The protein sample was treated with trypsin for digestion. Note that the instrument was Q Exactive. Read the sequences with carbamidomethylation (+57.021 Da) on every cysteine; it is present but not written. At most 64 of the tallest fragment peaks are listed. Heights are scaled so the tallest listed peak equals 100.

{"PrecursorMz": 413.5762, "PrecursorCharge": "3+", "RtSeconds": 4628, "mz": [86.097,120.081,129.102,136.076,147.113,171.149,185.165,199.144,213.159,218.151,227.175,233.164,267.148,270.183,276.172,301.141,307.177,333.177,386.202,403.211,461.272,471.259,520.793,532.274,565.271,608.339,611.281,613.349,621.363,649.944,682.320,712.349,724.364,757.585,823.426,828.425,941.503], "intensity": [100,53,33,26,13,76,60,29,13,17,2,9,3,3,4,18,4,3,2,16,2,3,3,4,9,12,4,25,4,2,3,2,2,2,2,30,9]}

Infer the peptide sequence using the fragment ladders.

For precursor m/z 413.5762 and charge 3+: neutral mass 1237.707 Da.

y ions in order from the C-terminus, measured from water plus a proton (19.018):
y1 147.113: +128.095 = K
y2 218.151: +71.038 = A
y3 333.177: +115.026 = D
y4 461.272: +128.095 = K
y5 608.339: +147.067 = F
y7 828.425: +220.086 = a gap consistent with G + Y
y8 941.503: +113.078 = L/I
MH+ minus the last y ion: 297.21 = an unread stretch

Together the steps give <gap 297.21>L<gap 220.086>FKDAK, with each open stretch written as its mass. Any L could be I.

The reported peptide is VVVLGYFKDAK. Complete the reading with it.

The gap of 297.21 is VVV, calculated 297.205.
The gap of 220.086 is GY, calculated 220.085.
The peptide's calculated mass is 1237.707 Da.

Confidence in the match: near certain, 99%
Interpreted peaks:
86.097 → imm(L/I)
120.081 → imm(F)
129.102 → y1-H2O
136.076 → imm(Y)
147.113 → y1
171.149 → a2
185.165 → VL-CO internal
199.144 → b2
213.159 → VL internal
218.151 → y2
270.183 → VLG internal
276.172 → FK internal
333.177 → y3
386.202 → y6^2
461.272 → y4
471.259 → y8^2
520.793 → y9^2
608.339 → y5
828.425 → y7
941.503 → y8